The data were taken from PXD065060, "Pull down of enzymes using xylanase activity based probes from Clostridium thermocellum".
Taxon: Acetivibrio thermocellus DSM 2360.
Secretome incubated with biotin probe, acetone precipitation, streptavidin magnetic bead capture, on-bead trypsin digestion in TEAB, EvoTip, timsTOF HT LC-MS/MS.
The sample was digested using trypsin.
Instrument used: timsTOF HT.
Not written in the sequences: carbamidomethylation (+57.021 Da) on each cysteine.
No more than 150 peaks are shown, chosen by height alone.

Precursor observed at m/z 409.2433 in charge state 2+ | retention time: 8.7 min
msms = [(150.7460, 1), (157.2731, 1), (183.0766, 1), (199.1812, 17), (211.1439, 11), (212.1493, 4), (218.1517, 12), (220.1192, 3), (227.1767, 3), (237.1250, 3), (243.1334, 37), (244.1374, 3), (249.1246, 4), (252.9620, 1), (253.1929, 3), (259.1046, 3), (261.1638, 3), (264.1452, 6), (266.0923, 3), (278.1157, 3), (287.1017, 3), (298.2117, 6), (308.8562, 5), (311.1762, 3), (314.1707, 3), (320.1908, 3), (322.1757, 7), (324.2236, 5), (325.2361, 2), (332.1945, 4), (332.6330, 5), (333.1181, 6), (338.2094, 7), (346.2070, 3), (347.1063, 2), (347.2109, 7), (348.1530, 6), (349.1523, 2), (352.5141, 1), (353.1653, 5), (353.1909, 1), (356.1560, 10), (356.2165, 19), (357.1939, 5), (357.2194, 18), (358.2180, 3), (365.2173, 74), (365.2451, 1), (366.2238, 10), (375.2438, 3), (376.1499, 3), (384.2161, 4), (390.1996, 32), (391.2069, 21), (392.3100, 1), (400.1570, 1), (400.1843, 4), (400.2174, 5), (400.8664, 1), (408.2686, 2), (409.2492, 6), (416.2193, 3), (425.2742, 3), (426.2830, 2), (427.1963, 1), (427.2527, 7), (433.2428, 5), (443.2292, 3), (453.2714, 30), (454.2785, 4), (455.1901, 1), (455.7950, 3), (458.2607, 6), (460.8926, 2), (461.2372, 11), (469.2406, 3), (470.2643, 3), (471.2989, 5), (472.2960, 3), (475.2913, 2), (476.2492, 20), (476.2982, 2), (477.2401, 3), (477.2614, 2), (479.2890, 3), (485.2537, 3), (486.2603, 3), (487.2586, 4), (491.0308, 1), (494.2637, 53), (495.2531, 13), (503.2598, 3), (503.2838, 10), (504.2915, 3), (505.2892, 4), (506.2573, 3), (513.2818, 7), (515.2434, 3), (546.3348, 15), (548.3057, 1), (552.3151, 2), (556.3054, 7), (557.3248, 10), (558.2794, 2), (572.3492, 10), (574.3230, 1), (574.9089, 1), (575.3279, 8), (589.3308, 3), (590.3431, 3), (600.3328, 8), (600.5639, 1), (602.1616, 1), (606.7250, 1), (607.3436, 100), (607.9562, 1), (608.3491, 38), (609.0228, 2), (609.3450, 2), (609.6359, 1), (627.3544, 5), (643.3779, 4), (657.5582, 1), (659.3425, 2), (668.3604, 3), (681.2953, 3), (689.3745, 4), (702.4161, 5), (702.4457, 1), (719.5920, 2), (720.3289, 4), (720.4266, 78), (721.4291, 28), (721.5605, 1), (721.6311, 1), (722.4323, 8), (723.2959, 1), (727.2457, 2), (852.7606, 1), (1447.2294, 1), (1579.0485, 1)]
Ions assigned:
- y(2), 218.1517
- y(3), 365.2173
- y(4), 494.2637
- y(5), 607.3436
- y(6), 720.4266
- b(2), 211.1439
- b(3), 324.2236
- b(4), 453.2714
- b(5), 600.3328
- y(4)-H2O, 476.2492
- y(4)-NH3, 477.2401
- y(5)-H2O, 589.3308
- y(6)-H2O, 702.4161
- a(4), 425.2742
- internal-LL-CO, 199.1812
- internal-LL, 227.1767
- internal-LE, 243.1334
- internal-LLE-H2O, 338.2094
- internal-EFA, 348.1530
- internal-LLE, 356.2165
- internal-LEF, 390.1996
- internal-LEFA, 461.2372
- internal-LLEF, 503.2838
- b(2) 13C, 212.1493
- internal-LE 13C, 244.1374
- y(3) 13C, 366.2238
- b(4) 13C, 454.2785
- internal-LLEF 13C, 504.2915
- y(5) 13C, 608.3491
- y(6) 13C, 721.4291
- y(6) 13C2, 722.4323
Suggested sequence: PLLEFAK
Match confidence: probable
Modified residues: none
Chemical formula: C40H64N8O10
Theoretical neutral mass: 816.4745 Da
Mass error: -3.0 ppm
Bond coverage: 5 of 6
Source protein: Beta-xylanase (Cthe_1838, A3DGI0)
Location: 274-280
Organism: Acetivibrio thermocellus
Order taken from the database: A6-K7